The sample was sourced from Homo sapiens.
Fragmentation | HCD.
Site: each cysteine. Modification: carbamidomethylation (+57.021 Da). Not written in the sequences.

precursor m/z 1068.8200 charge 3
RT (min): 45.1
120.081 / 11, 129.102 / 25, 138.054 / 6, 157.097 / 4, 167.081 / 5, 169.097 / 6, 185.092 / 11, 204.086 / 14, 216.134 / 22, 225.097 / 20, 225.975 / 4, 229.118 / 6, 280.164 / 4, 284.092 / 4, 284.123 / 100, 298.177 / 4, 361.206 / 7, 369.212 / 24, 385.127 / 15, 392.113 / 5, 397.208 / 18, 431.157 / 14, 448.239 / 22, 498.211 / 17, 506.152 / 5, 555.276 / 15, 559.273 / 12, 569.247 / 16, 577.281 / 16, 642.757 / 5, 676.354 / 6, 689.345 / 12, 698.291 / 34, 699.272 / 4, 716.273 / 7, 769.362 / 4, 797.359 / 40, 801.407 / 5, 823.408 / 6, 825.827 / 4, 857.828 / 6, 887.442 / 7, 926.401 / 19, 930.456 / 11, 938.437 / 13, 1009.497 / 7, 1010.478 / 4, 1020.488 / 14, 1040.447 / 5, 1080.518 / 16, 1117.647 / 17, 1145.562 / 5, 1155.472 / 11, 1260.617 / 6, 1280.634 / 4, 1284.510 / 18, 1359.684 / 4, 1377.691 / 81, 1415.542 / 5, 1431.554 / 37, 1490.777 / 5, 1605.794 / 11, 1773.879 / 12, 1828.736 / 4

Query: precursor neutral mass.
The m/z less the proton mass (1.00728), all multiplied by 3, is 3203.438 Da.

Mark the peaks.
y3 +KDV	361.206
y4 +S	448.239
y5 +E	577.281
y6 +V	676.354
y8 +DF	938.437
y10 +AA	1080.518
y12 +SL	1280.634
y13 +P	1377.691
y13(2+)	689.345
y14 +L	1490.777
y15 +D	1605.794
y17 +PA	1773.879
y17(2+)	887.442
b2 +SH	225.097
b3 +C	385.127
b4 +I	498.211
b5 +A	569.247
b6 +E	698.291
b7 +V	797.359
b8 +E	926.401
b9 +N	1040.447
b10 +D	1155.472
b11 +E	1284.510
b11(2+)	642.757
b12 +M(ox)	1431.554
b12(2+)	716.273
b15(2+) +PAD	857.828
y5-18	559.273
y13-18	1359.684
a7	769.362
int. PS-28	157.097
int. PS-18	167.081
int. PA	169.097
int. PS	185.092
int. SK	216.134
int. EV	229.118
int. LPS-18	280.164
int. PAD	284.123
int. LPS	298.177
int. PSLA	369.212
int. DEM(ox)	392.113
int. PADL	397.208
int. M(ox)PAD	431.157
int. NDEM(ox)	506.152
int. PSLAAD	555.276
immonium F	120.081

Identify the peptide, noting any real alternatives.
1) SHCIAEVENDEM(ox)PADLPSLAADFVESKDV [99%]

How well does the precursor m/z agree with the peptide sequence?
+3.3 ppm, based on a calculated m/z of 1068.8164.

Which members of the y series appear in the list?
y3, y4, y5, y6, y8, y10, y12, y13, y14, y15 and y17.

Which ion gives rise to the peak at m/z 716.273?
The annotation at m/z 716.273 is b12(2+), which stands for the first 12 residues (SHCIAEVENDEM), charge 2+.

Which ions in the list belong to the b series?
b2, b3, b4, b5, b6, b7, b8, b9, b10, b11, b12 and b15.